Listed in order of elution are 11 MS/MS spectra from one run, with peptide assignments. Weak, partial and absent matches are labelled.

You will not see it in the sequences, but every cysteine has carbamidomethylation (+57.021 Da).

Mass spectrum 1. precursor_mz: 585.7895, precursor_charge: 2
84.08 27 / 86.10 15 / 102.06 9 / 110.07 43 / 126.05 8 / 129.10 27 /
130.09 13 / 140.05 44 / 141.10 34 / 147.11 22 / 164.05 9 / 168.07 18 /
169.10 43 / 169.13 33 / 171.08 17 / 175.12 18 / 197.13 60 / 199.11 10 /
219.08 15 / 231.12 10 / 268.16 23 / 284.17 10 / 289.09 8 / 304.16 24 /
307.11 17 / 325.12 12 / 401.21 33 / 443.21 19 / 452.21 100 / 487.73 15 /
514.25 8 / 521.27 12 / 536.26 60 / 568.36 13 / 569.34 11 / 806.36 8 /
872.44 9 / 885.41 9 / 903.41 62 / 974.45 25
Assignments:
147.11: y1
284.17: y2
806.36: y6
903.41: y7
452.21: y7++
974.45: y8
487.73: y8++
536.26: y9++
197.13: b2
268.16: b3
129.10: y1-H2O
130.09: y1-NH3
169.13: a2
141.10: int PA-CO
169.10: int PA
289.09: int CQ
84.08: imm K-NH3
110.07: imm H
Possible sequences:
- VPAPCQYAHK: 99%
Theoretical neutral mass: 1169.5652 Da; Order not shown by the fragments: C5-A8

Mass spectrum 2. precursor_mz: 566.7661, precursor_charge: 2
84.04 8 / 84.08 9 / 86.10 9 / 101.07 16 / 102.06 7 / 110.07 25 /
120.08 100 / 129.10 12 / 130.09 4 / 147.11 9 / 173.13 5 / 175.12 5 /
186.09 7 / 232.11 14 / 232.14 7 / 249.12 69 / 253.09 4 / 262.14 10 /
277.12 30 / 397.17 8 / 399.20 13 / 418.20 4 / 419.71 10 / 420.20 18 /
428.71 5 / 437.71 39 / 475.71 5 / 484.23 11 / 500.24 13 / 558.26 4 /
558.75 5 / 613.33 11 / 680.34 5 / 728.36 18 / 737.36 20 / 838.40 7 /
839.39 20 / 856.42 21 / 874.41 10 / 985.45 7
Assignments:
147.11: y1
262.14: y2
399.20: y3
500.24: y4
613.33: y5
728.36: y6
856.42: y7
428.71: y7++
985.45: y8
277.12: b2
129.10: y1-H2O
130.09: y1-NH3
838.40: y7-H2O
839.39: y7-NH3
419.71: y7-H2O++
420.20: y7-NH3++
484.23: y8-H2O++
249.12: a2
558.26: p-NH3++
253.09: int HD
84.04: imm E-H2O
84.08: imm K-NH3
86.10: imm L/I
101.07: imm Q
102.06: imm E
110.07: imm H
120.08: imm F
Possible sequences:
- FEQDLTHDK: 99%
Theoretical neutral mass: 1131.5197 Da; Order not shown by the fragments: none

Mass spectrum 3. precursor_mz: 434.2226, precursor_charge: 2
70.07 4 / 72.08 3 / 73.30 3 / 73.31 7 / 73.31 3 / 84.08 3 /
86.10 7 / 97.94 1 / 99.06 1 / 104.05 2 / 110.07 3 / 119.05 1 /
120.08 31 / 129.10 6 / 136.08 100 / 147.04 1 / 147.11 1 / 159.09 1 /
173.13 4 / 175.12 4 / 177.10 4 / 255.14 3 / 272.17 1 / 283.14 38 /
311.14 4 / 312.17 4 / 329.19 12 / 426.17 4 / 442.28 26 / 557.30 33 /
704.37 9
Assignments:
175.12: y1
272.17: y2
329.19: y3
442.28: y4
557.30: y5
704.37: y6
311.14: b2
426.17: b3
255.14: y2-NH3
312.17: y3-NH3
283.14: a2
70.07: imm P
86.10: imm L/I
120.08: imm F
136.08: imm Y
Possible sequences:
- YFDLGPR: 99%
Theoretical neutral mass: 866.4287 Da; Order not shown by the fragments: none

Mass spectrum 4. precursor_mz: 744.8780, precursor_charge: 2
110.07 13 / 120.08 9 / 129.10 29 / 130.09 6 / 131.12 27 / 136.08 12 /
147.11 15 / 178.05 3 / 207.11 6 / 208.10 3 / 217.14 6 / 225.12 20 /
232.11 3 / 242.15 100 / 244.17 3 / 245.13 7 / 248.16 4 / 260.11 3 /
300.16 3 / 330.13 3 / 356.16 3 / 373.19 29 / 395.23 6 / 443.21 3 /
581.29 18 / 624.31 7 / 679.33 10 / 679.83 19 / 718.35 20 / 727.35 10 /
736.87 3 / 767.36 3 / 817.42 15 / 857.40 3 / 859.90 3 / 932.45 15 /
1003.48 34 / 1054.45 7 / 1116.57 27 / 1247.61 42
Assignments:
147.11: y1
248.16: y2
395.23: y3
581.29: y5
718.35: y6
817.42: y7
932.45: y8
1003.48: y9
1116.57: y10
1247.61: y11
624.31: y11++
242.15: b2
373.19: b3
129.10: y1-H2O
130.09: y1-NH3
679.33: y12-H2O++
679.83: y12-NH3++
225.12: b2-NH3
356.16: b3-NH3
217.14: int ML-CO
232.11: int QM-CO
245.13: int ML
260.11: int QM
300.16: int LAD
110.07: imm H
120.08: imm F
Possible sequences:
- IQMLADVHGEFTK: 99%
Theoretical neutral mass: 1487.7442 Da; Order not shown by the fragments: I1-Q2, G9-E10

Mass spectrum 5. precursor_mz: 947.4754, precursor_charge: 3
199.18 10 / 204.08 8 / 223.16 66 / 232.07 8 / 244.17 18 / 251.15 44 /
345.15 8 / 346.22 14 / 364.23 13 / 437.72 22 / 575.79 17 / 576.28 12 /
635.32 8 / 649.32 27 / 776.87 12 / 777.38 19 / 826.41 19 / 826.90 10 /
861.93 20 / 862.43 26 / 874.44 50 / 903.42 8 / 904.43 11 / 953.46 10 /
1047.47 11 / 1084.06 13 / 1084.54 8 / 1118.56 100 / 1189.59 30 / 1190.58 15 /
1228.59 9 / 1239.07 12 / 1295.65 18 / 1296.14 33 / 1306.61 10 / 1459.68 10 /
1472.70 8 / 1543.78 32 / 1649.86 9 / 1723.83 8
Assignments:
649.32: y7
777.38: y9
874.44: y10
437.72: y10++
1118.56: y12
1189.59: y13
1543.78: y17
1239.07: y25++
1295.65: y26++
251.15: b2
364.23: b3
575.79: b10++
776.87: b14++
826.41: b15++
861.93: b16++
346.22: b3-H2O
1296.14: b26-H2O++
223.16: a2
862.43: b16++ M+1
Possible sequences:
- HIIFSAETHNFPTGVAPFPGATTGTGGR: 90%
Theoretical neutral mass: 2839.4042 Da; Order not shown by the fragments: H1-I2, F4-N10, P12-G14, P17-F18, G20-A21, T22-R28

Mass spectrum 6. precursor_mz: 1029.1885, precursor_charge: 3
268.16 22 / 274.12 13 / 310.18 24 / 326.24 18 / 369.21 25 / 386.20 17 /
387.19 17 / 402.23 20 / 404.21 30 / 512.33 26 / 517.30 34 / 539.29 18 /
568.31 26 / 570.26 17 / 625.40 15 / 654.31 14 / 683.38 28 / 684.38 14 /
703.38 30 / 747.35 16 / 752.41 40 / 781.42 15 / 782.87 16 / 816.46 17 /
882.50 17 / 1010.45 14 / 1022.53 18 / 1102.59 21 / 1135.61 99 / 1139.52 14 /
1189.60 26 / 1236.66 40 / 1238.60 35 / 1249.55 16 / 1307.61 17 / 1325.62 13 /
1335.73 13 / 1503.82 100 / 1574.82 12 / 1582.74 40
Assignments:
402.23: y4
539.29: y5
781.42: y7
1135.61: y11
568.31: y11++
1236.66: y12
1335.73: y13
1503.82: y15
752.41: y15++
386.20: b4
1139.52: b11
570.26: b11++
1238.60: b12
1325.62: b13
1582.74: b15
1307.61: b13-H2O
654.31: b13-H2O++
747.35: b14-H2O++
782.87: b15-H2O++
268.16: int PAV
274.12: int SW
369.21: int PAVT
Possible sequences:
- ISNAHTIGCNAVSWAPAVTPGSILEHPASK: 90%
Theoretical neutral mass: 3084.5451 Da; Order not shown by the fragments: I1-A4, H5-A11, W14-A15, P16-A17, P20-I23, L24-E25, P27-K30

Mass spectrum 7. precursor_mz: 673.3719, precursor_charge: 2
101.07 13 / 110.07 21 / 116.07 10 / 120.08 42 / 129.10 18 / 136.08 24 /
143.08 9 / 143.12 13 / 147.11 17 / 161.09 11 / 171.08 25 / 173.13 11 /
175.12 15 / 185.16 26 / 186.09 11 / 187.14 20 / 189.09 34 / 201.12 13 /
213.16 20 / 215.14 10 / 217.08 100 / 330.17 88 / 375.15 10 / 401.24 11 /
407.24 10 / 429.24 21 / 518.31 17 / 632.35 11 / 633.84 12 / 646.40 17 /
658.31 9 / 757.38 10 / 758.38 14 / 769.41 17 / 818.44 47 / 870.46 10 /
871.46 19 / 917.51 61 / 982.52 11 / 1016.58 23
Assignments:
147.11: y1
646.40: y5
818.44: y7
917.51: y8
1016.58: y9
217.08: b2
330.17: b3
429.24: b4
129.10: y1-H2O
189.09: a2
401.24: a4
185.16: int LV-CO
213.16: int LV
Possible sequences:
- SELVVGDLCLLK: 99%
Theoretical neutral mass: 1344.7323 Da; Order not shown by the fragments: S1-E2, G6-D7, L8-L11

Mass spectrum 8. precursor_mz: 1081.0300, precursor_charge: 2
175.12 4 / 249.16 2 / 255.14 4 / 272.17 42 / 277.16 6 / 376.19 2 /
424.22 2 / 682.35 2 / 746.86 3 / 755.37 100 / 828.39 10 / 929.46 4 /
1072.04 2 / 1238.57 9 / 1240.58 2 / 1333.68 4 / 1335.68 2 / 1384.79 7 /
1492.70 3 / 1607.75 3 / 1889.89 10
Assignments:
175.12: y1
272.17: y2
828.39: y6
755.37: y12++
277.16: b2
424.22: b3
1333.68: b11
1889.89: b15
255.14: y2-NH3
1492.70: y12-NH3
746.86: y12-NH3++
1607.75: y13-NH3
249.16: a2
1072.04: p-H2O++
376.19: int FID
682.35: int PLAERD
Possible sequences:
- YLFIDPLAERDTYYEPR: 90%
Theoretical neutral mass: 2160.0528 Da; Order not shown by the fragments: Y1-L2, I4-D5, P6-D11, T12-E15

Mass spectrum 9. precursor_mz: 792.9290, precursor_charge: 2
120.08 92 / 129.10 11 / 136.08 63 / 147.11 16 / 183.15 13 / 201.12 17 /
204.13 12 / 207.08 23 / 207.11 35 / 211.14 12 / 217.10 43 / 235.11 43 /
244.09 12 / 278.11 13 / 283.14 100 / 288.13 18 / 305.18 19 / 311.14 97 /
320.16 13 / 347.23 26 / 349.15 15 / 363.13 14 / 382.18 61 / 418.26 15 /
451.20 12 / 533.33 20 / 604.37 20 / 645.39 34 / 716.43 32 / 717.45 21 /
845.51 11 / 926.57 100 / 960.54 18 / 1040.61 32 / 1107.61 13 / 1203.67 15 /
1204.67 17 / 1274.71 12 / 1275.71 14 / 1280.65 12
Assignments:
147.11: y1
204.13: y2
305.18: y3
418.26: y4
645.39: y7
716.43: y8
926.57: y10
1040.61: y11
1203.67: y12
1274.71: y13
311.14: b2
382.18: b3
129.10: y1-H2O
283.14: a2
183.15: int PL-CO
207.11: int YA-CO
211.14: int PL
235.11: int YA
278.11: int YN
349.15: int AYN
120.08: imm F
136.08: imm Y
1204.67: y12 M+1
1275.71: y13 M+1
Possible sequences:
- FYAYNPLAGGILTGK: 90%
Theoretical neutral mass: 1583.8348 Da; Order not shown by the fragments: F1-Y2, P6-L7, G9-I11

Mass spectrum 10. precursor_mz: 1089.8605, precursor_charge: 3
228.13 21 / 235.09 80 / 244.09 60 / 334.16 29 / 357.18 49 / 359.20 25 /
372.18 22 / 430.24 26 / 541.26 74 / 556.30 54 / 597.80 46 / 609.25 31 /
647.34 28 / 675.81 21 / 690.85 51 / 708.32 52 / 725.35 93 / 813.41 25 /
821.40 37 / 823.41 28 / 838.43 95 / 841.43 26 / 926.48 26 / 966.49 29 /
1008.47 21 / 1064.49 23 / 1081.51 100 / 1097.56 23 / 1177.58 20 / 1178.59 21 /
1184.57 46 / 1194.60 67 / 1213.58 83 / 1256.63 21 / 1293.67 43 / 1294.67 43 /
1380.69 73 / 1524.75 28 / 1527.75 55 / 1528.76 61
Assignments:
359.20: y3
430.24: y4
1184.57: y10
1380.69: y12
690.85: y12++
1524.75: y14
357.18: int NLE
Possible sequences:
- FFPNLEDKVEYFDVGSPVSNNYYIASPR: 60%
- anything else: 40%

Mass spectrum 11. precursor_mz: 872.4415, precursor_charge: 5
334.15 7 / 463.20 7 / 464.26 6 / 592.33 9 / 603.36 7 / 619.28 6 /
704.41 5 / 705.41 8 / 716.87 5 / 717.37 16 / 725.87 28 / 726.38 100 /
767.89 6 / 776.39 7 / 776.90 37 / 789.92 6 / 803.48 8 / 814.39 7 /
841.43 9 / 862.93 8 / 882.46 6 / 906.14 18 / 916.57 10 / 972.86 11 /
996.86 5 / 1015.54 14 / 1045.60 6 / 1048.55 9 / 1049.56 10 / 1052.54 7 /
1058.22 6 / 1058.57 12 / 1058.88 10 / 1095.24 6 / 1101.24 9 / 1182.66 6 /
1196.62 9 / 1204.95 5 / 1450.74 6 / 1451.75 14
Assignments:
603.36: y5
704.41: y6
803.48: y7
916.57: y8
1045.60: y9
1182.66: y10
882.46: y23+++
906.14: y24+++
1015.54: y28+++
1058.22: y29+++
619.28: b5
463.20: int FWE
Possible sequences:
- DGIFWEFYQQGASIAELNGNDDRHTVVLHELVTPIFAR: 90%
Theoretical neutral mass: 4357.1556 Da; Order not shown by the fragments: D1-W5, E6-Q9, G11-I14, E16-L28, P34-R38

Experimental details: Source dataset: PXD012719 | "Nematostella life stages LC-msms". Sample from Nematostella vectensis. Proteins were proteolysed with trypsin. Instrument: Q Exactive (fragmentation by HCD).